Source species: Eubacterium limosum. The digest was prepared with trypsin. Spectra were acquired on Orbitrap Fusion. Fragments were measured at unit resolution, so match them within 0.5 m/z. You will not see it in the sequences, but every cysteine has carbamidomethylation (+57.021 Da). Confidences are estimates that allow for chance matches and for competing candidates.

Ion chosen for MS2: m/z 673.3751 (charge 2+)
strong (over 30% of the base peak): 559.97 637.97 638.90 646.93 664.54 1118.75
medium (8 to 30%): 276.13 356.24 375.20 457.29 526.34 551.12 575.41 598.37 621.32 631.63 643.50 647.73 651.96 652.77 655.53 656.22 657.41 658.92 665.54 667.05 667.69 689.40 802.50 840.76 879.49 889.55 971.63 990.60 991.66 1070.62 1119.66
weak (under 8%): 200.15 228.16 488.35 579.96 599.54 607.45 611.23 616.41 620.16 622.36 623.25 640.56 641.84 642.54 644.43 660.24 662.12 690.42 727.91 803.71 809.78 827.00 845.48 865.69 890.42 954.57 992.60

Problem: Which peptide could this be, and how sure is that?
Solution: NIQTSINSLVTR (0.99)

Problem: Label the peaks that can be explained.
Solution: a2 at 200.15, b2 at 228.16, y2 at 276.13, b3 at 356.24, y3 at 375.20, b4 at 457.29, y4 at 488.35, b5-H2O at 526.34, y10++ at 559.97, y5 at 575.41, y11++ at 616.41, b6 at 657.41, precursor-H2O++ at 664.54, y6 at 689.40, y6 13C at 690.42, y7 at 802.50, y8 at 889.55, y8 13C at 890.42, b9-NH3 at 954.57, b9 at 971.63, y9 at 990.60, y9 13C at 991.66, b10 at 1070.62, y10 at 1118.75, y10 13C at 1119.66

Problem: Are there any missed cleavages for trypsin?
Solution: Zero missed sites.

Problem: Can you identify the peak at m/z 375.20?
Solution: m/z 375.20 corresponds to y3, i.e. the last 3 residues (VTR), charge 1+.

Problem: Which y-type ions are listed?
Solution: y2, y3, y4, y5, y6, y7, y8, y9, y10 and y11.